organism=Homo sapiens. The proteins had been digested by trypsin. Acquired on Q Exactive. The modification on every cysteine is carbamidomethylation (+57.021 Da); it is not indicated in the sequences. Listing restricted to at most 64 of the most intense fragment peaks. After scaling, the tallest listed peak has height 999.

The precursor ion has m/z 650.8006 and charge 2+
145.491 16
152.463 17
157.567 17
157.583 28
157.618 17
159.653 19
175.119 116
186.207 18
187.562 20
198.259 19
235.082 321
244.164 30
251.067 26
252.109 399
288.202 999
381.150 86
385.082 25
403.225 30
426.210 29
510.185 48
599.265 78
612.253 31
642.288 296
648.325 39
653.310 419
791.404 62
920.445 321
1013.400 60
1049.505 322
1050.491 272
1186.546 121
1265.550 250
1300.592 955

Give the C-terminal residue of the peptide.
Residue: arginine (R).

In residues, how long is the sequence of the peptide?
A total of 10 residues.

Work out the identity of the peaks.
175.12,y1+
288.20,y2+
403.23,y3+
791.40,y6+
920.45,y7+
1049.51,y8+
1186.55,y9+
252.11,b2+
381.15,b3+
510.19,b4+
1013.40,b8+
235.08,b2-NH3+
642.29,precursor-NH3++
1300.59,precursor+

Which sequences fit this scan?
NHEEEMKDLR
ID confidence: 99%

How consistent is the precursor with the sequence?
The theoretical m/z is 650.8012, which gives an error of -0.8 ppm.